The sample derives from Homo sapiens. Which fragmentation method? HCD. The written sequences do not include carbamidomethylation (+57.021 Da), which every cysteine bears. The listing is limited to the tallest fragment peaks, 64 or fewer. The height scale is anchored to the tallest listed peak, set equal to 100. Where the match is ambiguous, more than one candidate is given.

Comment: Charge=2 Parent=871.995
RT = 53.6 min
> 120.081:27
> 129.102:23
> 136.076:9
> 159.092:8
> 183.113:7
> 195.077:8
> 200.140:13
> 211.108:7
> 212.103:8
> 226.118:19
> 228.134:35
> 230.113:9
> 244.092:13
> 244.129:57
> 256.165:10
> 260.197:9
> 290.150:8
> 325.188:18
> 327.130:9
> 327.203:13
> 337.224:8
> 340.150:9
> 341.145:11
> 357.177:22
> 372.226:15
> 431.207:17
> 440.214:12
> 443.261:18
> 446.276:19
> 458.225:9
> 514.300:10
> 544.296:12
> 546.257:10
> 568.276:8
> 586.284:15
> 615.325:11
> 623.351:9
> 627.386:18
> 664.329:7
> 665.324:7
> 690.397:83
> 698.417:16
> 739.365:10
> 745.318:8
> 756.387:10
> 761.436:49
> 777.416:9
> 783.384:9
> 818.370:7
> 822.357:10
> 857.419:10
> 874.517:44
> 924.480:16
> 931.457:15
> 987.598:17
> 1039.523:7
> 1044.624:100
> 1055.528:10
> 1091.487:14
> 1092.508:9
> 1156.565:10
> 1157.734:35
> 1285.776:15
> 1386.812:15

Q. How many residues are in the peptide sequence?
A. Residues: 15.

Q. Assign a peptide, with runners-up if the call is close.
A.
1. LNETQLGIIAPFWLK 99%

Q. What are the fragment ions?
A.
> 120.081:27 immonium F
> 129.102:23 y1-H2O
> 136.076:9 ?
> 159.092:8 immonium W
> 183.113:7 ?
> 195.077:8 ?
> 200.140:13 a2
> 211.108:7 b2-NH3
> 212.103:8 internal TQ-H2O
> 226.118:19 ?
> 228.134:35 b2
> 230.113:9 internal TQ
> 244.092:13 internal NE
> 244.129:57 ?
> 256.165:10 ?
> 260.197:9 y2
> 290.150:8 ?
> 325.188:18 ?
> 327.130:9 ?
> 327.203:13 ?
> 337.224:8 ?
> 340.150:9 b3-NH3
> 341.145:11 ?
> 357.177:22 b3
> 372.226:15 ?
> 431.207:17 internal PFW
> 440.214:12 b4-H2O
> 443.261:18 ?
> 446.276:19 y3
> 458.225:9 b4
> 514.300:10 y9-NH3 2+
> 544.296:12 internal PFWL
> 546.257:10 ?
> 568.276:8 b5-H2O
> 586.284:15 b5
> 615.325:11 ?
> 623.351:9 ?
> 627.386:18 ?
> 664.329:7 ?
> 665.324:7 ?
> 690.397:83 y5
> 698.417:16 ?
> 739.365:10 b7-NH3
> 745.318:8 ?
> 756.387:10 b7
> 761.436:49 y6
> 777.416:9 ?
> 783.384:9 ?
> 818.370:7 ?
> 822.357:10 ?
> 857.419:10 ?
> 874.517:44 y7
> 924.480:16 ?
> 931.457:15 ?
> 987.598:17 y8
> 1039.523:7 ?
> 1044.624:100 y9
> 1055.528:10 ?
> 1091.487:14 ?
> 1092.508:9 ?
> 1156.565:10 ?
> 1157.734:35 ?
> 1285.776:15 y11
> 1386.812:15 y12

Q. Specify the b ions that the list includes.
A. b2, b3, b4, b5 and b7.

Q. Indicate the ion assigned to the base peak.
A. That's y9 at m/z 1044.624, in other words the last 9 residues (GIIAPFWLK), charge 1+.